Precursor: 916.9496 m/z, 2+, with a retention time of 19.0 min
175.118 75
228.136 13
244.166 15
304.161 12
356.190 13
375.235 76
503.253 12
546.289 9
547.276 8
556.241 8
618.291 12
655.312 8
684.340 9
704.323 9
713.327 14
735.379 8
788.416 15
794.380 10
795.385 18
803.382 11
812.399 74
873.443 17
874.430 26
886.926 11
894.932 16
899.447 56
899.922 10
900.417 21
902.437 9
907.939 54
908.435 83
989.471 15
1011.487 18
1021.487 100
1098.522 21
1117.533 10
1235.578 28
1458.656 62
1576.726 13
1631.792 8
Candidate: GIEQAVHSHAVAEEEAR (99%)
Share of listed intensity explained: 35%
Bonds covered: 8 of 16
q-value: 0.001
Source protein: MICOS complex subunit MIC60 (IMMT, A7E3V3)
Measured neutral mass: 1831.885 Da
Ions assigned:
y_1 175.118
y_11(2+) 618.291
y_6 704.323
b_7 735.379
b_15(2+) 794.380
y_7 803.382
y_8 874.430
prec-H2O(2+) 907.939
prec-NH3(2+) 908.435
y_9 1011.487
y_10 1098.522
y_11 1235.578

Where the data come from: Sample origin: Bos taurus. Recorded for this sample: strain: Holstein; material: rumen epithelium. Protease for the digest: trypsin. Acquisition: HCD on Q Exactive HF.